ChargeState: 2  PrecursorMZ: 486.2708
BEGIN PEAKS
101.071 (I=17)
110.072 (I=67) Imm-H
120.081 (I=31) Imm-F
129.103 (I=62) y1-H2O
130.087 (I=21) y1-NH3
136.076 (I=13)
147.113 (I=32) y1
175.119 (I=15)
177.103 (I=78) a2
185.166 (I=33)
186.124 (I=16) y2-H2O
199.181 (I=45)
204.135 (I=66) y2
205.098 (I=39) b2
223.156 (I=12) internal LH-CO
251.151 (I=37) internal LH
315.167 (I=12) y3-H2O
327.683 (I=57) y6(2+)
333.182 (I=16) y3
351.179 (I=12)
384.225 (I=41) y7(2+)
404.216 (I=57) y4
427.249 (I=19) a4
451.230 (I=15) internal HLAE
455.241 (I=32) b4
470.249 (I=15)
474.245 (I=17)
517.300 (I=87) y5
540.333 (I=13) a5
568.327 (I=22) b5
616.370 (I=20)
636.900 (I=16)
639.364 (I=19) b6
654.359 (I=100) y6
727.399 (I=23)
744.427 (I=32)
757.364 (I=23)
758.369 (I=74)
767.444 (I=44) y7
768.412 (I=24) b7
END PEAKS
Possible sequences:
1. GFLHLAEGK (confidence 99%)
Modified residues: none
Monoisotopic mass: 970.5236 Da
Mass error: +3.5 ppm
Matched intensity: 74%
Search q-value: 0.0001
Order not fixed by the main ion series: G1-F2

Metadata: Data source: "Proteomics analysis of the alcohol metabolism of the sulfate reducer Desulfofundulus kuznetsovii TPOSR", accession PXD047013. The sample originates from Desulfofundulus sp. TPOSR. Peptides were generated by digestion with trypsin. The mass spectrometer used was Orbitrap Exploris 480, with HCD as the fragmentation method.